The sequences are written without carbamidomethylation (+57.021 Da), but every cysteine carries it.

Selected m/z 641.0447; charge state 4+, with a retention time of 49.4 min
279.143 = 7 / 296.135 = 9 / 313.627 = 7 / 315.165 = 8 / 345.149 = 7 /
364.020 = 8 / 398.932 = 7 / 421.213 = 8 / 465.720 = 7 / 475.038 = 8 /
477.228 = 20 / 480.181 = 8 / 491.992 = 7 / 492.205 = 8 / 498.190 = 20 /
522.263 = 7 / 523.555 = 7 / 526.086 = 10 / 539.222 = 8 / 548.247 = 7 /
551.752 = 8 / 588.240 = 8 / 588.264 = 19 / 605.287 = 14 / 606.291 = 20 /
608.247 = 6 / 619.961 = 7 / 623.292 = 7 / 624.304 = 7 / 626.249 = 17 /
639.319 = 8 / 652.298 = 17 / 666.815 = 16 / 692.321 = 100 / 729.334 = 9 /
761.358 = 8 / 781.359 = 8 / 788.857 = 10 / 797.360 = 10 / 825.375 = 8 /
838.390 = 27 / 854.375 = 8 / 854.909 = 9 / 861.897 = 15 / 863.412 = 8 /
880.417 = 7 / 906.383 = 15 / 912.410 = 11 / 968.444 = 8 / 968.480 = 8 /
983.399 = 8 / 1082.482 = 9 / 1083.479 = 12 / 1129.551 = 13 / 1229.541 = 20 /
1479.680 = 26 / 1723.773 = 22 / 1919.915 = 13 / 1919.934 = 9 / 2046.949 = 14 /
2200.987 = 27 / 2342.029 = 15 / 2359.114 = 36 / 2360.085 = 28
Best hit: SDSAHQIDEVLHFNEFSQNESK
Confidence in the match: 99%
Other contenders: none
Calculated mass: 2560.1466 Da | Precursor mass error: +1.2 ppm | Bond coverage: 15 of 21 | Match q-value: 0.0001
Assignments: 296.14 -> internal SAH | 313.63 -> b6++ | 477.23 -> y4+ | 480.18 -> b5-H2O+ | 492.21 -> b9++ | 498.19 -> b5+ | 588.26 -> y5-NH3+ | 605.29 -> y5+ | 608.25 -> b6-H2O+ | 626.25 -> b6+ | 666.82 -> b12++ | 692.32 -> y6+ | 781.36 -> y13-NH3++ | 788.86 -> b14-NH3++ | 797.36 -> b14++ | 825.38 -> y21+++ | 854.38 -> b8+ | 861.90 -> b15++ | 968.44 -> y8+ | 983.40 -> b9+ | 1082.48 -> b10+ | 1083.48 -> b10+ isotope | 1229.54 -> y10+ | 1479.68 -> b13+ | 2046.95 -> y17-NH3+ | 2200.99 -> y18+ | 2342.03 -> y20-NH3+ | 2359.11 -> y20+

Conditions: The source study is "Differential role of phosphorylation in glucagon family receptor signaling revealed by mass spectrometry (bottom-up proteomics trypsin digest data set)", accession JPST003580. Sample source (organism): Homo sapiens. Experimental condition: strain: FreeStyle 293-F; material: cells; treatment: vehicle (DMSO); time: 10 min. The proteins were cleaved with trypsin.